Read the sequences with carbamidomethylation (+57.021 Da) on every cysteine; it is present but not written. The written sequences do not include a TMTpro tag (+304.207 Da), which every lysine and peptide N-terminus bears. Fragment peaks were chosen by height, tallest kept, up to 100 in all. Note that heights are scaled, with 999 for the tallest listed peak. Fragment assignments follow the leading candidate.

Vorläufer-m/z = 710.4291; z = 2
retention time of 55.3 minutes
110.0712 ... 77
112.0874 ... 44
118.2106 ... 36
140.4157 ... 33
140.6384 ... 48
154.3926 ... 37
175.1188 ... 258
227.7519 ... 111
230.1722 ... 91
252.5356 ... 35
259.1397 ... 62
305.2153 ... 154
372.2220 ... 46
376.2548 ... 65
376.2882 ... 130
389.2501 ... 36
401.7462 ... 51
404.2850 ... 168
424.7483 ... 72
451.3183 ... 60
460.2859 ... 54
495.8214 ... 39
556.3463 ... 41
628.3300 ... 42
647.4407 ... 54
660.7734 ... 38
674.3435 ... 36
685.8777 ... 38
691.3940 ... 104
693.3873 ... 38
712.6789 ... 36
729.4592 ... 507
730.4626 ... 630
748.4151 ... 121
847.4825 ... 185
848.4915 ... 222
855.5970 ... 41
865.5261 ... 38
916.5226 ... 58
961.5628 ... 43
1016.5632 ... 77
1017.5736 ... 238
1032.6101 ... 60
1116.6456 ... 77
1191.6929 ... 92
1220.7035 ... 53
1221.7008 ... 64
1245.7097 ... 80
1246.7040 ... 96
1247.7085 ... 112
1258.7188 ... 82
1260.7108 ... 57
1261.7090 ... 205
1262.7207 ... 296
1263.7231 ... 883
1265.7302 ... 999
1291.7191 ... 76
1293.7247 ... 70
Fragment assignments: 175.1188 -> y1, 389.2501 -> y3, 460.2859 -> y4, 729.4592 -> y7, 1016.5632 -> y10, 404.2850 -> b1, 691.3940 -> b4, 748.4151 -> b5, 847.4825 -> b6, 259.1397 -> y2-NH3, 372.2220 -> y3-NH3, 556.3463 -> y5-NH3, 376.2882 -> a1, 112.0874 -> imm(R-NH3), 305.2153 -> whole tag
Shortlist: {"VTADGVIALTR": "99%"}
Mods: only the fixed ones; Mass error: +1.3 ppm; Intensity explained: 26%; Source protein: Tetratricopeptide repeat protein 28 (TTC28, Q96AY4); Species: Homo sapiens; Observed mass: 1418.844 Da; Stretches of unproven order: T2-D4, L9-T10

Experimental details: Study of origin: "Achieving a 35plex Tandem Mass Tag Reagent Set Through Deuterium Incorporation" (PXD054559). Origin (species): Homo sapiens. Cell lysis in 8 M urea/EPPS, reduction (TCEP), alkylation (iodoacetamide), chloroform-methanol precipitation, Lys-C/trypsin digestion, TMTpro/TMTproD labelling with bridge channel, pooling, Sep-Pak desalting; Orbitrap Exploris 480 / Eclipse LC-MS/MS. Sample conditions: material: cells. Digest: trypsin. Fragmentation = HCD.